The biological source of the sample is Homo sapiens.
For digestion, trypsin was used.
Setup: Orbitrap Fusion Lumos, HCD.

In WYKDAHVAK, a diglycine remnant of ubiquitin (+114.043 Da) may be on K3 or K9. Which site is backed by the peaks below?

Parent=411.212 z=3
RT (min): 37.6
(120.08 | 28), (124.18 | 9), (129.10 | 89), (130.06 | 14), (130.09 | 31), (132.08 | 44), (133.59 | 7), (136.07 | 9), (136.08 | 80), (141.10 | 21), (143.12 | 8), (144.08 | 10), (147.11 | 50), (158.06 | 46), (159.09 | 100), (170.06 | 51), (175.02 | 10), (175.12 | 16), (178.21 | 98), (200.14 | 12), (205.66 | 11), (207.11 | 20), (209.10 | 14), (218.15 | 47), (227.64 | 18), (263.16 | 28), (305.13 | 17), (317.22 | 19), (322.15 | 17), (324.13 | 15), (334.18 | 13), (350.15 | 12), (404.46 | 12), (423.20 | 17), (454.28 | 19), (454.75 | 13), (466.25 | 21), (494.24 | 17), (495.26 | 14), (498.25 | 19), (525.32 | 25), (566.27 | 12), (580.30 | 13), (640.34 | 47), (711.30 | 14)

The modification is assigned to K3: WYK(gg)DAHVAK. Judged by y1 at 147.11, y2 at 218.15 and y6 at 640.34, the fit is to K3 and not to K9.

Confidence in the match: 99%
Interpreted peaks:
147.11,y1
218.15,y2
317.22,y3
454.28,y4
227.64,y4 2+
525.32,y5
263.16,y5 2+
640.34,y6
350.15,b2
129.10,y1-H2O
130.09,y1-NH3
200.14,y2-H2O
322.15,a2
209.10,internal AH
324.13,internal DAH
423.20,internal DAHV
566.27,internal K(gg)DAH
136.08,immonium Y
159.09,immonium W